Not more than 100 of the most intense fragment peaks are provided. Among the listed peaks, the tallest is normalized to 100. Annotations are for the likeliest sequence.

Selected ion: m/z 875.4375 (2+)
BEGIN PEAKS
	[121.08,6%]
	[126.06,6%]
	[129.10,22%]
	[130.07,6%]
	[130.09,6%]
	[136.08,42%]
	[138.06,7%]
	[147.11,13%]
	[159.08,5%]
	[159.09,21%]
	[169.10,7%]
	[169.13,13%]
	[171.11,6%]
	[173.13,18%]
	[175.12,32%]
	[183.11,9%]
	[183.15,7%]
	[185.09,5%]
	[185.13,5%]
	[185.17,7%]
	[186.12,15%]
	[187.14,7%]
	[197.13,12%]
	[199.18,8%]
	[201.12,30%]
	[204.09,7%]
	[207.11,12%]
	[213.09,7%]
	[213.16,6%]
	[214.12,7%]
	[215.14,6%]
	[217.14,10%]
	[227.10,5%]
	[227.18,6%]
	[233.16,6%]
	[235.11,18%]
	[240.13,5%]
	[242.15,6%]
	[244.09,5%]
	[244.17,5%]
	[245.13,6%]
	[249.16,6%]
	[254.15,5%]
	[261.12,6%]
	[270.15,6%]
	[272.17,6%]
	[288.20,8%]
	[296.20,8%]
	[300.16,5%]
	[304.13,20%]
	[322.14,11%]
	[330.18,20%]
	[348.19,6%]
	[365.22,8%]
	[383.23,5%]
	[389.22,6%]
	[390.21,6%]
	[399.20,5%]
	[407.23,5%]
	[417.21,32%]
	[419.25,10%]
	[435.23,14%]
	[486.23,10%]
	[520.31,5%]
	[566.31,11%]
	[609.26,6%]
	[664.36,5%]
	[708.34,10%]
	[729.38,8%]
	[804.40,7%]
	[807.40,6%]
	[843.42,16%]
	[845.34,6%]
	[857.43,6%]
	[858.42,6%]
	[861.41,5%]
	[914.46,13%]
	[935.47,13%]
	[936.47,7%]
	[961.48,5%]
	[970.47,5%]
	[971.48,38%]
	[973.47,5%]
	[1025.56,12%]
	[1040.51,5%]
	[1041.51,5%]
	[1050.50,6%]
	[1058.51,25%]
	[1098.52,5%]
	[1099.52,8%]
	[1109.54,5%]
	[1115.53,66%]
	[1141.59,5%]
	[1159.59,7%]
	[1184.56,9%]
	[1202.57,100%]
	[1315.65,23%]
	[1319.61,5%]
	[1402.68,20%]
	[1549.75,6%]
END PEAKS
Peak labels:
mz,ion
175.12,y1 +R
288.20,y2 +I
419.25,y3 +M
566.31,y4 +F
729.38,y5 +Y
843.42,y6 +N
914.46,y7 +A
971.48,y8 +G
1058.51,y9 +S
1115.53,y10 +G
1202.57,y11 +S
1315.65,y12 +L
1402.68,y13 +S
1549.75,y14 +F
201.12,b2 +IS
348.19,b3 +F
435.23,b4 +S
1184.56,b12
183.11,b2-H2O
330.18,b3-H2O
417.21,b4-H2O
173.13,a2
407.23,a4
207.11,internal-SF-CO
217.14,internal-MI-CO
235.11,internal-SF
245.13,internal-MI
304.13,internal-SFS-H2O
322.14,internal-SFS
136.08,Y immonium
Possible sequences:
  ISFSLSGSGANYFMIR: very strong
Modified residues: none; Molecular formula: C79H120N20O23S; Monoisotopic mass: 1748.8556 Da; Precursor mass error: +2.8 ppm; Explained intensity: 56%; Bonds covered: 14 of 15; Neutral mass: 1748.860 Da

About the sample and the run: Protease: trypsin.